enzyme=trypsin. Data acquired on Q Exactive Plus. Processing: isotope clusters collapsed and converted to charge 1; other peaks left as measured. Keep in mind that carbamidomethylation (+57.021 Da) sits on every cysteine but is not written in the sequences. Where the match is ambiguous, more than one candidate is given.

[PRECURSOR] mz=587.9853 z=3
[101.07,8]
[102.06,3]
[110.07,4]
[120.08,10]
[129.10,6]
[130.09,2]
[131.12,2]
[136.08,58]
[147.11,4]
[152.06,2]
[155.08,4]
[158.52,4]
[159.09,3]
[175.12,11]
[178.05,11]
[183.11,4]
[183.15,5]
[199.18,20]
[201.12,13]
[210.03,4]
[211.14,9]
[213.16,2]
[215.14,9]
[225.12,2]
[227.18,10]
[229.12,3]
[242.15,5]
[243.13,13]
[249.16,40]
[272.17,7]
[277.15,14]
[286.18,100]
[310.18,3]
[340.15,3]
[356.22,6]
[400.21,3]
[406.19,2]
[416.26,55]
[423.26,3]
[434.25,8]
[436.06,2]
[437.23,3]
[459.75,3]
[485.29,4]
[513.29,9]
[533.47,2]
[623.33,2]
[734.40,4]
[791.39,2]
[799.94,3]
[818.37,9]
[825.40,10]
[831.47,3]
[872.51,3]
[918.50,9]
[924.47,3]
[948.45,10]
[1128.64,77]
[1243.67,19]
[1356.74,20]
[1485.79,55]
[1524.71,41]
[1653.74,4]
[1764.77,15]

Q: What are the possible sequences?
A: {"YLEIDPLSADKTQLR": 0.99}

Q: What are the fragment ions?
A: 1128.64 is y(10) | 136.08 is imm Y | 416.26 is y(3) | 1485.79 is y(13) | 249.16 is a(2) | 1356.74 is y(12) | 1243.67 is y(11) | 277.15 is b(2) | 201.12 is int LS | 243.13 is int LE | 175.12 is y(1) | 215.14 is int LE-CO | 211.14 is int PL | 918.50 is y(8) | 101.07 is imm Q | 356.22 is int LEI | 183.15 is int PL-CO | 242.15 is int QL | 734.40 is y(13)-H2O 2+ | 183.11 is int LS-H2O | 102.06 is imm E | 229.12 is int ID | 459.75 is y(8) 2+ | 799.94 is y(14) 2+ | 831.47 is y(7) | 406.19 is b(3) | 225.12 is int LE-H2O

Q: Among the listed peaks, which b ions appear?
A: b2 and b3.